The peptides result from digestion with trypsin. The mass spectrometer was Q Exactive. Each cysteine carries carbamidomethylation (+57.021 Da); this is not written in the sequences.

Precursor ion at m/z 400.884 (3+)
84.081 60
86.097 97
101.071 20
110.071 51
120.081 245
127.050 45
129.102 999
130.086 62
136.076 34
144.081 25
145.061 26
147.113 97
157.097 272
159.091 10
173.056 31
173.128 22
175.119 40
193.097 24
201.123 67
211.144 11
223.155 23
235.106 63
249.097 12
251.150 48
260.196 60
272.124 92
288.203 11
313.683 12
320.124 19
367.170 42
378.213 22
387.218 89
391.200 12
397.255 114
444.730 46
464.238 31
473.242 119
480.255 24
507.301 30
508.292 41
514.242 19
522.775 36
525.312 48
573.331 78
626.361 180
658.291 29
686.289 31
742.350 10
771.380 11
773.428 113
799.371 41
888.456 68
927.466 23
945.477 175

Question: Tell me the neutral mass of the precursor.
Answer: The calculation (m/z − 1.00728) × 3 returns 1199.630 Da.

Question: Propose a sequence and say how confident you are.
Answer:
1. GVVGDFTQHLK | 0.99

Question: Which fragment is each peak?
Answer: 84.081 = Imm-K-NH3, 86.097 = Imm-L/I, 101.071 = Imm-Q, 110.071 = Imm-H, 120.081 = Imm-F, 129.102 = a2, 130.086 = y1-NH3, 145.061 = internal GD-CO, 147.113 = y1, 157.097 = b2, 173.056 = internal GD, 223.155 = internal HL-CO, 251.150 = internal HL, 260.196 = y2, 272.124 = internal VGD, 313.683 = y5 2+, 320.124 = internal GDF, 367.170 = internal TQH, 378.213 = y6-H2O 2+, 387.218 = y6 2+, 397.255 = y3, 444.730 = y7 2+, 464.238 = y8-H2O 2+, 473.242 = y8 2+, 480.255 = internal TQHL, 507.301 = y4-H2O, 508.292 = y4-NH3, 514.242 = internal FTQH, 522.775 = y9 2+, 525.312 = y4, 626.361 = y5, 773.428 = y6, 888.456 = y7, 927.466 = y8-H2O, 945.477 = y8